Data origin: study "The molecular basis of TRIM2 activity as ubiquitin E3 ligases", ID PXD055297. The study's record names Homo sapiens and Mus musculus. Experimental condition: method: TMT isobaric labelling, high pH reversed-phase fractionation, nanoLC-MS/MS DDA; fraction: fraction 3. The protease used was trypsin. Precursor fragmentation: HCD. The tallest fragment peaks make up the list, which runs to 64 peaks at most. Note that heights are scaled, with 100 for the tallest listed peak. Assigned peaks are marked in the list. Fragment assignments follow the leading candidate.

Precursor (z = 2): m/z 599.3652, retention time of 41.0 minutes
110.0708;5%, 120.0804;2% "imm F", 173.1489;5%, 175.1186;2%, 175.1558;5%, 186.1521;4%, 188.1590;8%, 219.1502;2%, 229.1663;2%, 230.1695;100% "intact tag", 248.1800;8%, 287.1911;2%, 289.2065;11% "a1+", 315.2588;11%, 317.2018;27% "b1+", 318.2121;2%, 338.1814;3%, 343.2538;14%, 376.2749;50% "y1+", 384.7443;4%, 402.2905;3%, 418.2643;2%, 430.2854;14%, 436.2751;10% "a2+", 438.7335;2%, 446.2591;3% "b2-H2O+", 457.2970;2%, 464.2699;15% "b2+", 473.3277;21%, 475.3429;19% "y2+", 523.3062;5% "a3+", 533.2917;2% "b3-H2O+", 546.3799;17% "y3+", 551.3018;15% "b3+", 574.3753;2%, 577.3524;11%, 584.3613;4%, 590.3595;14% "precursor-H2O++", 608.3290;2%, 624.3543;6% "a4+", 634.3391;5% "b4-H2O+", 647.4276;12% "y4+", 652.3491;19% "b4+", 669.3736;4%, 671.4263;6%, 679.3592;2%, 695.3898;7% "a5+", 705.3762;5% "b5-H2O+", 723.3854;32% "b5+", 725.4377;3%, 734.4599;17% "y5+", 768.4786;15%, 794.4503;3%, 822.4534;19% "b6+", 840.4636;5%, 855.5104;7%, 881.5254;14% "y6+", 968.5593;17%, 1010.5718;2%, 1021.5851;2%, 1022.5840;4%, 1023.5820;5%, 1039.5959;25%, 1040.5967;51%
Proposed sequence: (+229.16)-SFSTAVK(+229.16)
Reliability: 0.99
Also possible: none
Mods: a TMT 6/10/11-plex tag on the N-terminus and a TMT 6/10/11-plex tag on K7; Elemental formula: C49[13C]8H94N10[15N]2O15; Mass error: -1.0 ppm; Explained intensity: 60%; Bond coverage: 6 of 6; From protein: Proteasome activator complex subunit 4 (Psme4, Q5SSW2); Species: Mus musculus